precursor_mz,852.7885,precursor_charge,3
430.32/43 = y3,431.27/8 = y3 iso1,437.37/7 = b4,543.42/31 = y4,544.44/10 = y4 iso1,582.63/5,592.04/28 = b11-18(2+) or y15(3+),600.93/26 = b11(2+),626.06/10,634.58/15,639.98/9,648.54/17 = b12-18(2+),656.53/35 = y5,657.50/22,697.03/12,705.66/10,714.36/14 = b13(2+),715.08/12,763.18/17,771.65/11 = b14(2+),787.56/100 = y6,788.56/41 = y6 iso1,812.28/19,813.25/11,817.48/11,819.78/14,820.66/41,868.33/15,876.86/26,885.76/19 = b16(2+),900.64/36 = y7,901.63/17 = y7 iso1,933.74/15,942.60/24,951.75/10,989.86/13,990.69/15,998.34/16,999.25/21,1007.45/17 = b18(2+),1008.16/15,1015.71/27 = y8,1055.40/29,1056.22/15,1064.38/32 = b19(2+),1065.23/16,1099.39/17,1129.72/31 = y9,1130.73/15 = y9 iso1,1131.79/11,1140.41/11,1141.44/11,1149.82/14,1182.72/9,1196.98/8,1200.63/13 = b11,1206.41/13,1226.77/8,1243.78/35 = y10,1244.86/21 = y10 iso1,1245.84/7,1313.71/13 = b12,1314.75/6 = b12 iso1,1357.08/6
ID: SIVHPSYNSNTLNNDIMLIK(+42.01)LK - 90%
PTMs: acetylation on K20 | Elemental formula: C113H186N30O35S | Calculated mass: 2555.3418 Da | Error: +0.7 ppm | Share of listed intensity explained: 54% | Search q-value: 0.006 | Species: Bos taurus | Observed mass: 2555.344 Da | Order taken from the database: S1-H4, P5-T11, K20-K22

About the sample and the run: Derived from Arabidopsis thaliana. The digesting enzyme was trypsin. Mass spectrometer: LTQ Orbitrap Velos. Fragments were measured at unit resolution, so match them within 0.5 m/z.